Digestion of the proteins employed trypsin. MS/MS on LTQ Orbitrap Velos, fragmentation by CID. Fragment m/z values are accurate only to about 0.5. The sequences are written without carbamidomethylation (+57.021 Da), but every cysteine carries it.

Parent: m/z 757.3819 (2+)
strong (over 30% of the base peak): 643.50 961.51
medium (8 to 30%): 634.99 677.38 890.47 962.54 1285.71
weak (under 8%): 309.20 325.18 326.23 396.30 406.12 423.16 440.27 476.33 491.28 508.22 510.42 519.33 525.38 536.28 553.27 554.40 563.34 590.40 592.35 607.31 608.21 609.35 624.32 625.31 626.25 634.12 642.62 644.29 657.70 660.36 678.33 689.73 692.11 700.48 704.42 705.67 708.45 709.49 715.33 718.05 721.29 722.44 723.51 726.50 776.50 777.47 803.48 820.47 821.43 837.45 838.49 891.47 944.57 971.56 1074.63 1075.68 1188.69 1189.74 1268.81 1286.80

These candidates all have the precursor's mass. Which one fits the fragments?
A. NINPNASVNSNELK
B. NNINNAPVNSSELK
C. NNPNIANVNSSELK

Best fit: C
Matching b and y ions: 11 for A, 9 for B and 16 for C.

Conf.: 99%
Marked peaks: b3-NH3 at 309.20, b4-NH3 at 423.16, y4 at 476.33, b5-NH3 at 536.28, b5 at 553.27, b5 13C at 554.40, y5 at 563.34, b6-NH3 at 607.31, b6-NH3 13C at 608.21, y12++ at 643.50, y6 at 677.38, y6 13C at 678.33, y13++ at 700.48, b7-NH3 at 721.29, b7-NH3 13C at 722.44, y7 at 776.50, y7 13C at 777.47, b8-NH3 at 820.47, b8-NH3 13C at 821.43, b8 at 837.45, b8 13C at 838.49, y8 at 890.47, y8 13C at 891.47, y9 at 961.51, y9 13C at 962.54, y10 at 1074.63, y10 13C at 1075.68, y11 at 1188.69, y11 13C at 1189.74, y12 at 1285.71, y12 13C at 1286.80